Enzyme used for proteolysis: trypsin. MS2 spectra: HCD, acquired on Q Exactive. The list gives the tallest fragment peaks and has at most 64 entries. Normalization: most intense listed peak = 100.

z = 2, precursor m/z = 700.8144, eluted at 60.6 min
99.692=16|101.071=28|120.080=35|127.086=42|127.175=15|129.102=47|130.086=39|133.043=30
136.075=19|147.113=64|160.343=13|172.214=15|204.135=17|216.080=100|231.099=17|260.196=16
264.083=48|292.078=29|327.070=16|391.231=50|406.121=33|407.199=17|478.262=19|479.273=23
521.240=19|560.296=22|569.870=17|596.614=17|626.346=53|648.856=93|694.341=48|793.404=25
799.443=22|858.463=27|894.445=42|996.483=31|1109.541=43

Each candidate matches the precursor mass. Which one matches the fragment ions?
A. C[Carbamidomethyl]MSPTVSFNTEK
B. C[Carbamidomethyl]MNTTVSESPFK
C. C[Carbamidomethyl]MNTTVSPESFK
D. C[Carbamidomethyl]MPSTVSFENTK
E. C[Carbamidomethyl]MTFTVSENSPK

(B)
Matches (b and y ions) = 3 for A, 9 for B, 7 for C, 3 for D and 3 for E.

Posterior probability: 0.99
Ion assignments:
mz,ion
147.113,y1
391.231,y3
478.262,y4
694.341,y6
793.404,y7
894.445,y8
1109.541,y10
292.078,b2
406.121,b3
129.102,y1-H2O
130.086,y1-NH3
133.043,a1
264.083,a2
120.080,imm(F)